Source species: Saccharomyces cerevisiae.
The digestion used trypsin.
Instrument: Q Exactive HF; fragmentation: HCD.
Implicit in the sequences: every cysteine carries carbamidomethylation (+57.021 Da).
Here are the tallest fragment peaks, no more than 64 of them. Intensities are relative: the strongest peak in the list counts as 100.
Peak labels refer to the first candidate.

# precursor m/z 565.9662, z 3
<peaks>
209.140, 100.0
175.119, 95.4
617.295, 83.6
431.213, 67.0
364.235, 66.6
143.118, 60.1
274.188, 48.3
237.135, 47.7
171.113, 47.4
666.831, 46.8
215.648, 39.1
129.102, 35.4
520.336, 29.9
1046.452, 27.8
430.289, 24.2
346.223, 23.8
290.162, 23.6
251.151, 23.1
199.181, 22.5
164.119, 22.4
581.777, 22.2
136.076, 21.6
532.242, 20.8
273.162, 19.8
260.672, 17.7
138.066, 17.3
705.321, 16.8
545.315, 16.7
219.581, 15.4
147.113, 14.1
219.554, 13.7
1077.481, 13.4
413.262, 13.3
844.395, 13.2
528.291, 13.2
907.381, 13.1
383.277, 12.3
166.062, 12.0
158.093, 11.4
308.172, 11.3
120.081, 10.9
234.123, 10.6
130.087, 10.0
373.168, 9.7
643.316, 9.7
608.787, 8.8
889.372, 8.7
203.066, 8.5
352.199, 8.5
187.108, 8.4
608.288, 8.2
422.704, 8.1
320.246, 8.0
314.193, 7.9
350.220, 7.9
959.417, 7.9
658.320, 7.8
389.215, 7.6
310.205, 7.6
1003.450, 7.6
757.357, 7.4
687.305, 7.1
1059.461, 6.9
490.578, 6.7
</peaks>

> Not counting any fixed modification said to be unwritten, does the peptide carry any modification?
None to report.

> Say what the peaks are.
| m/z | ion |
|---|---|
| 143.118 | internal-VA-CO |
| 158.093 | y1-NH3 |
| 171.113 | internal-VA |
| 175.119 | y1 |
| 187.108 | internal-VS |
| 199.181 | a2 |
| 203.066 | internal-SD |
| 209.140 | internal-HV-CO |
| 215.648 | y3(2+) |
| 237.135 | internal-HV |
| 251.151 | internal-LH |
| 273.162 | y4(2+) |
| 308.172 | internal-HVA |
| 314.193 | y2-NH3 |
| 346.223 | b3-H2O |
| 350.220 | internal-LHV |
| 364.235 | b3 |
| 413.262 | y3-NH3 |
| 422.704 | y7-NH3(2+) |
| 430.289 | y3 |
| 431.213 | y7(2+) |
| 490.578 | y13(3+) |
| 528.291 | y4-NH3 |
| 532.242 | y9(2+) |
| 545.315 | y4 |
| 581.777 | y10(2+) |
| 608.288 | y11-H2O(2+) |
| 608.787 | y11-NH3(2+) |
| 617.295 | y11(2+) |
| 643.316 | y5-NH3 |
| 658.320 | y12-NH3(2+) |
| 666.831 | y12(2+) |
| 757.357 | y6-NH3 |
| 844.395 | y7-NH3 |
| 959.417 | y8-NH3 |
| 1046.452 | y9-NH3 |

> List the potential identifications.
{"LLHVAVSDSNDDVRR": "99%"}